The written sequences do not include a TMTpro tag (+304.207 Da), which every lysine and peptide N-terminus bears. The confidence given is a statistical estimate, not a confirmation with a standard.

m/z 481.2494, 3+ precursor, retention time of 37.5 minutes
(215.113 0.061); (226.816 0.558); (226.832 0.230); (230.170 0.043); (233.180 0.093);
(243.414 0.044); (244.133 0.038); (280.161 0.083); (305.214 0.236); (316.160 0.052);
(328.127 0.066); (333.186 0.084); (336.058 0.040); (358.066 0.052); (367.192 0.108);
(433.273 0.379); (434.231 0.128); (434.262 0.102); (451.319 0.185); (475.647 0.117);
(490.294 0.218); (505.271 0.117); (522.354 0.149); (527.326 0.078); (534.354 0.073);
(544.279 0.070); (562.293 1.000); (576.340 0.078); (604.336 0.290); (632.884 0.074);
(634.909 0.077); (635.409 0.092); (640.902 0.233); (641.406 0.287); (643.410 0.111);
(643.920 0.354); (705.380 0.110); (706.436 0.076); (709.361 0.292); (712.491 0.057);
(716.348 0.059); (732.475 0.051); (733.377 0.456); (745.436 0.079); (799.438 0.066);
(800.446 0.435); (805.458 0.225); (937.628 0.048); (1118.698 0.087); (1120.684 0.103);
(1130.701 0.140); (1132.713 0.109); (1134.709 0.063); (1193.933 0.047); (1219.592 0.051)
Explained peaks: 333.19: y3 +TGR; 434.23: y4 +T; 505.27: y5 +A; 562.29: y6 +G; 709.36: y7 +F; 433.27: b1 +Q; 490.29: b2 +G; 604.34: b3 +N; 733.38: b4 +E; 215.11: y2-NH3; 316.16: y3-NH3; 244.13: y5-H2O++; 544.28: y6-H2O; 716.35: b4-NH3; 576.34: a3; 705.38: a4; 305.21: whole tag
Putative peptide: QGNEFGATTGR
Match confidence: 99%
Close rivals: -
Elemental formula: C54[13C]7H97N17[15N]2O21; Monoisotopic mass: 1440.7282 Da; Share of listed intensity explained: 43%; Bond coverage: 8 of 10

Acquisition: The enzyme used for digestion was trypsin. Instrument used: Orbitrap Fusion Lumos.